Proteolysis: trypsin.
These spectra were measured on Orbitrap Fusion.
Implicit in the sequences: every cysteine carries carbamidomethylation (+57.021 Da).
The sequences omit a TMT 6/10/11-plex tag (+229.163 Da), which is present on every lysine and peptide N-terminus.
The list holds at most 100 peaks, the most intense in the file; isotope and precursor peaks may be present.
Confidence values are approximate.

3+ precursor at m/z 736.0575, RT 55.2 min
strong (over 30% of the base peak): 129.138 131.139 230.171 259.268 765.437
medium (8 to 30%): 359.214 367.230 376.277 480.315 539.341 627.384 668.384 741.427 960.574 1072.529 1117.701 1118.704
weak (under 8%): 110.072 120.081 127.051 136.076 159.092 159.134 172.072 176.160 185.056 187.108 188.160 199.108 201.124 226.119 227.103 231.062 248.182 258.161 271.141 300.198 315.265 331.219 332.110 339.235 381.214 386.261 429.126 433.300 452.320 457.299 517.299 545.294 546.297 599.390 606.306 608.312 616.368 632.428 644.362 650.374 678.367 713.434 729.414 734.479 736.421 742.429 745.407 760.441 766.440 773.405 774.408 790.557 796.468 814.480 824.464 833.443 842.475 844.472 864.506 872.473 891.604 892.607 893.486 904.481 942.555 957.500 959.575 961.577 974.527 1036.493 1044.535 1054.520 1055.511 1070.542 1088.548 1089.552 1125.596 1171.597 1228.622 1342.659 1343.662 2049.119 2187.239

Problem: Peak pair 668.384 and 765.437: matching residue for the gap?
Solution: Delta = 97.053; match: proline (P) (residue mass 97.053).

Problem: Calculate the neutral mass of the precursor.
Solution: 2205.151 Da, found by subtracting 1.00728 from the m/z and multiplying the difference by 3.

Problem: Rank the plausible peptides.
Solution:
#1 HIFNTN(deam)DVGNVPEYK | confident, 99%

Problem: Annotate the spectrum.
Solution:
- Imm-H, 110.072
- Imm-F, 120.081
- reporter, 129.138
- reporter, 131.139
- Imm-Y, 136.076
- internal GN, 172.072
- internal PE-CO, 199.108
- internal PE, 227.103
- cleaved tag, 230.171
- internal N(deam)D, 231.062
- internal VGN, 271.141
- internal TN(deam)D, 332.110
- a1, 339.235
- b1, 367.230
- y1, 376.277
- a2, 452.320
- b2, 480.315
- y2, 539.341
- a3, 599.390
- b9-NH3^2, 606.306
- b3, 627.384
- y3-H2O, 650.374
- y3, 668.384
- a4, 713.434
- b4, 741.427
- b4+i, 742.429
- y4, 765.437
- y4+i, 766.440
- a5, 814.480
- b5-H2O, 824.464
- b5, 842.475
- y5, 864.506
- b6, 957.500
- a7, 1044.535
- b7-H2O, 1054.520
- b7, 1072.529
- b8, 1171.597
- b9, 1228.622
- b10, 1342.659
- b10+i, 1343.662

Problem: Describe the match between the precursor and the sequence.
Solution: +1.6 ppm, based on a calculated m/z of 736.0563.

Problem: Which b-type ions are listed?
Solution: b1, b2, b3, b4, b5, b6, b7, b8, b9 and b10.

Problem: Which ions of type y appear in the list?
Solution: y1, y2, y3, y4 and y5.

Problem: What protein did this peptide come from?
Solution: Lipoate-protein ligase LplJ (lplJ, O07608), residues 205 to 219.